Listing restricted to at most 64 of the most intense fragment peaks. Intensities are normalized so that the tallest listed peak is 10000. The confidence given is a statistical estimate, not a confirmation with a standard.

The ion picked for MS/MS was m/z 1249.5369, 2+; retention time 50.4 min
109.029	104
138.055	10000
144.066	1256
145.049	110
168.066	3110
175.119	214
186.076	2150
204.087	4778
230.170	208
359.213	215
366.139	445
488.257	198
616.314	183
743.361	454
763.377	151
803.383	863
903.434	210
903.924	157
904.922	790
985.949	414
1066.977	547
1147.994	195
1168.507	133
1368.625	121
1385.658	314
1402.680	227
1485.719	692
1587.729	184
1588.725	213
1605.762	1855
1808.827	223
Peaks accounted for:
138.055: HexNAc fragment oxonium
204.087: HexNAc oxonium
168.066: HexNAc-2H2O oxonium
186.076: HexNAc-H2O oxonium
1605.762: Y1
144.066: HexNAc fragment oxonium
803.383: Y1^2+
904.922: Y2^2+
1066.977: Y4^2+
366.139: HexHexNAc oxonium
985.949: Y3^2+
1402.680: Y0
1808.827: Y2
359.213: b1
175.119: y1
230.170: tag ion
488.257: b2
1147.994: Y5^2+
616.314: b3
763.377: b4
Top hit: [TMT6plex]-EEQFN[Glycan:HexNAc3Hex3]STYR
Match confidence: strong
Mods: a TMT 6/10/11-plex tag on the N-terminus and an N-glycan of composition HexNAc3Hex3 on N5
Precursor mass error: -4.0 ppm
Share of listed intensity explained: 91%
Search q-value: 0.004
Stretches of unproven order: N5-Y8

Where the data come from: The sample analysed here came from Bos taurus. Recorded for this sample: material: serum. Cleaved with trypsin. Run on Q Exactive.